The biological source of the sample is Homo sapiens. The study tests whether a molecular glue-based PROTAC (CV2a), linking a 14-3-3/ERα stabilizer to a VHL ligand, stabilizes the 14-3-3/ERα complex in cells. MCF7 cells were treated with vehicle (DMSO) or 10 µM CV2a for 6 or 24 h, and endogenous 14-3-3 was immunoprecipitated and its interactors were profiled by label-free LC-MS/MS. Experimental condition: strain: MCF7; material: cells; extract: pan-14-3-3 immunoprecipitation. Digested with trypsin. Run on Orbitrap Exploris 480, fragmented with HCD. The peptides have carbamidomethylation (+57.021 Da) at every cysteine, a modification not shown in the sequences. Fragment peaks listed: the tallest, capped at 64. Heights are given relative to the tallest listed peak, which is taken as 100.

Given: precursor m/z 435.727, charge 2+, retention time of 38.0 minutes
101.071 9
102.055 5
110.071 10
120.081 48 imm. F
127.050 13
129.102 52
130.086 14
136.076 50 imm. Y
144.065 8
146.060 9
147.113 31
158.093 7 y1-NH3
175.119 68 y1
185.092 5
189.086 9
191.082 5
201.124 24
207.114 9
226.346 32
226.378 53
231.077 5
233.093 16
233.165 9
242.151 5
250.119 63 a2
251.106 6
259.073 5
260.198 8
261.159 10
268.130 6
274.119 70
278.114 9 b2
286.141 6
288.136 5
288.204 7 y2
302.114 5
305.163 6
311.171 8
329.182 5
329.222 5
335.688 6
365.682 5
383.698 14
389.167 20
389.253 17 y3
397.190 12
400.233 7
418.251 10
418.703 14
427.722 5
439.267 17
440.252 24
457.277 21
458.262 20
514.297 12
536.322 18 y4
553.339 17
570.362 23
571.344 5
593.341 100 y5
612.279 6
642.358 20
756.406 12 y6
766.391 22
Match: NYGFTIR, 0.99
PTMs: none
Formula: C40H59N11O11
Explained intensity: 35%
Cleavages seen: 6 of 6
Protein: Microtubule-associated serine/threonine-protein kinase 4 (MAST4, O15021)
Residues: 1150-1156
Precursor neutral mass: 869.439 Da
Order not shown by the fragments: none